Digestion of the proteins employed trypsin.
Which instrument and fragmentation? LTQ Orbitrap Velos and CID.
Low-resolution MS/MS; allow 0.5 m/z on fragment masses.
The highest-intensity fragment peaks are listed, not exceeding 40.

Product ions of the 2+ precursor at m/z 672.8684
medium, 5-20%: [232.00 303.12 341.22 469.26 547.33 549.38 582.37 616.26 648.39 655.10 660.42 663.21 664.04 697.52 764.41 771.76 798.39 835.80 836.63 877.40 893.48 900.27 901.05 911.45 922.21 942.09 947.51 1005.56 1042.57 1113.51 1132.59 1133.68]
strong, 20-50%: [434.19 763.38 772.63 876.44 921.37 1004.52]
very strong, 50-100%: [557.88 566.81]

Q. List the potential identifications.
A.
1. LVQGALDTLMAGR	99%

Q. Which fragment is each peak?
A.
y11^2: 566.81
y11-H2O^2: 557.88
y8: 876.44
y10: 1004.52
y7: 763.38
y4: 434.19
y11: 1132.59
y6: 648.39
b6: 582.37
b9: 911.45
y9: 947.51
parent-H2O^2: 664.04
y10 iso1: 1005.56
y5: 547.33
b3: 341.22
b5: 469.26
y3: 303.12
b11: 1113.51
b10: 1042.57
y8 iso1: 877.40
y12^2: 616.26
b9-H2O: 893.48
b7: 697.52
y7 iso1: 764.41
b8: 798.39
y11 iso1: 1133.68
y2: 232.00

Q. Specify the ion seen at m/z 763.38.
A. m/z 763.38 is identified as y7, representing the last 7 residues (DTLMAGR), charge 1+.